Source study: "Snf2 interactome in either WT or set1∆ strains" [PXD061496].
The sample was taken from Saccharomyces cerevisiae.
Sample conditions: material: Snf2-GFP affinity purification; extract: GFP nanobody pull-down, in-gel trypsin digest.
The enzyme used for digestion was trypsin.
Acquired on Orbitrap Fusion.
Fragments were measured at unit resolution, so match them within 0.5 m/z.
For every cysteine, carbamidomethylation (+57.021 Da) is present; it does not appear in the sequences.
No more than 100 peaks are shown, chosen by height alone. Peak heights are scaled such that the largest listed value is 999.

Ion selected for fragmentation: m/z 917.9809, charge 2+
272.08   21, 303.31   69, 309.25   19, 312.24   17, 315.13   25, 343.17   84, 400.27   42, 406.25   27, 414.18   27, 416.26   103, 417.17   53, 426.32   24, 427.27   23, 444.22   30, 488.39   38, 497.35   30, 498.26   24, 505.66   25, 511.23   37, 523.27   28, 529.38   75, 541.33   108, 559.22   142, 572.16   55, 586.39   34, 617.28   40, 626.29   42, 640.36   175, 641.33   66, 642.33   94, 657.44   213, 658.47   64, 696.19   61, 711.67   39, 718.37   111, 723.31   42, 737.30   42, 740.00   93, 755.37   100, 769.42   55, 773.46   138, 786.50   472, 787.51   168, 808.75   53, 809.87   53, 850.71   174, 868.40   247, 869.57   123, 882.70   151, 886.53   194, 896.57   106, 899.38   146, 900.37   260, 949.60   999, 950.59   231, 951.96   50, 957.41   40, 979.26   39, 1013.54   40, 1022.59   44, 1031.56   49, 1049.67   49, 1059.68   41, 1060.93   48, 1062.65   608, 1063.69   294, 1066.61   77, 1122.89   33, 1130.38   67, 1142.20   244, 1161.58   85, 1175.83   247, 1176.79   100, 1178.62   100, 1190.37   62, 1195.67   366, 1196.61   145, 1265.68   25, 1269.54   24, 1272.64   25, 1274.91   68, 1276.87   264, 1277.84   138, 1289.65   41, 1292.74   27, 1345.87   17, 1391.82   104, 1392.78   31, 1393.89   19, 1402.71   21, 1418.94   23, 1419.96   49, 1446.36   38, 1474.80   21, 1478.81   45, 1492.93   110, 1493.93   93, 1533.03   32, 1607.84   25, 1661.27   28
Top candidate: (+27.99)-KADTDTLLYEQIIQR (confidence 0.60); or K(+27.99)ADTDTLLYEQIIQR (confidence 0.30)
The fragments leave the site open.
Protein match: SWI/SNF chromatin-remodeling complex subunit SNF5 (SNF5, P18480)
Organism: Saccharomyces cerevisiae
Precursor neutral mass: 1833.947 Da
Fragment assignments for the first candidate:
* 303.31 = y(2)
* 343.17 = b(3)
* 416.26 = y(3) or a(4)
* 426.32 = b(4)-H2O
* 444.22 = b(4)
* 529.38 = y(4)
* 541.33 = b(5)-H2O
* 559.22 = b(5)
* 640.36 = y(5)-NH3
* 641.33 = y(5)-NH3 isotope
* 642.33 = b(6)-H2O
* 657.44 = y(5)
* 658.47 = y(5) isotope
* 755.37 = b(7)-H2O
* 769.42 = y(6)-NH3
* 773.46 = b(7)
* 786.50 = y(6)
* 787.51 = y(6) isotope
* 886.53 = b(8)
* 949.60 = y(7)
* 950.59 = y(7) isotope
* 1031.56 = b(9)-H2O
* 1049.67 = b(9)
* 1062.65 = y(8)
* 1063.69 = y(8) isotope
* 1161.58 = b(10)-NH3
* 1175.83 = y(9)
* 1176.79 = y(9) isotope
* 1178.62 = b(10)
* 1276.87 = y(10)
* 1277.84 = y(10) isotope
* 1289.65 = b(11)-NH3
* 1391.82 = y(11)
* 1392.78 = y(11) isotope
* 1402.71 = b(12)-NH3
* 1474.80 = y(12)-H2O
* 1492.93 = y(12)
* 1493.93 = y(12) isotope
* 1607.84 = y(13)